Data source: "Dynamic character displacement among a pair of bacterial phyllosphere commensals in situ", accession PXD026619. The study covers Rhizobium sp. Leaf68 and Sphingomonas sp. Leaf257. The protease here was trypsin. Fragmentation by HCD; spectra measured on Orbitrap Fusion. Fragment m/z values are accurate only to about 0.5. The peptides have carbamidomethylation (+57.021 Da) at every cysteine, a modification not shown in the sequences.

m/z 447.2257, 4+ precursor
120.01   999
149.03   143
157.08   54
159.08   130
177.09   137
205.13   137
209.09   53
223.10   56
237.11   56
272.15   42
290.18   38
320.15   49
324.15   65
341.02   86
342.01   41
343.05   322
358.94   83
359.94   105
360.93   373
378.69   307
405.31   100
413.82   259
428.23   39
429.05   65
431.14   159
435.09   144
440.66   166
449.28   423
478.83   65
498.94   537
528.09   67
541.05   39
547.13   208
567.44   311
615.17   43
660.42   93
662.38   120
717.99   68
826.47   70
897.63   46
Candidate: FGFDWHVAPATERPR
Confidence in the match: high
Calculated mass: 1784.8747 Da | Error: -0.6 ppm | Matched intensity: 64% | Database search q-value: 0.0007 | Protein: Formyltetrahydrofolate deformylase (purU, A0A7Y7QSF8) | Protein positions: 78-92 | Observed mass: 1784.874 Da
Fragment assignments:
y2	272.15
y3	428.23
y7	826.47
y7^2	413.82
y8	897.63
y8^2	449.28
y9^2	498.94
y10^2	567.44
y10^3	378.69
y11^2	660.42
y12^2	717.99
y13^3	528.09
y14^3	547.13
b2	205.13
b11^2	615.17
y1-H2O	157.08
a2	177.09
a3	324.15
imm F	120.01
imm W	159.08